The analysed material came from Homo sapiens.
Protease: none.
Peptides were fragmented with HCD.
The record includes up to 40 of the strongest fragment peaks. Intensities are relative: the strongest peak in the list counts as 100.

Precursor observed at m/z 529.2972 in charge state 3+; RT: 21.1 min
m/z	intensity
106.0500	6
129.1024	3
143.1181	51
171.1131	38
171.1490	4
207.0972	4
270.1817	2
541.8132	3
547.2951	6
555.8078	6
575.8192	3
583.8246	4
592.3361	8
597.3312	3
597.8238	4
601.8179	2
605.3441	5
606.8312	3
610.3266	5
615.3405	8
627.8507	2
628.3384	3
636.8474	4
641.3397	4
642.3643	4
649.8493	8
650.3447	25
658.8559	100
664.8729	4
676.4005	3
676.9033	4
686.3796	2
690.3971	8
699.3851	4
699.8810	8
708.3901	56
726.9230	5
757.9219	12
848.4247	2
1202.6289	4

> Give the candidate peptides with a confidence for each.
  AVVPSKRQRVSGNTS - 0.99

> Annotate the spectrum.
106.0500 [y1]; 143.1181 [a2]; 171.1131 [b2]; 207.0972 [y2]; 270.1817 [b3]; 601.8179 [y11-NH3(2+)]; 610.3266 [y11(2+)]; 649.8493 [y12-H2O(2+)]; 650.3447 [y12-NH3(2+)]; 658.8559 [y12(2+)]; 690.3971 [b13(2+)]; 699.3851 [y13-H2O(2+)]; 699.8810 [y13-NH3(2+)]; 708.3901 [y13(2+)]; 757.9219 [y14(2+)]; 848.4247 [y8]; 1202.6289 [y11-NH3]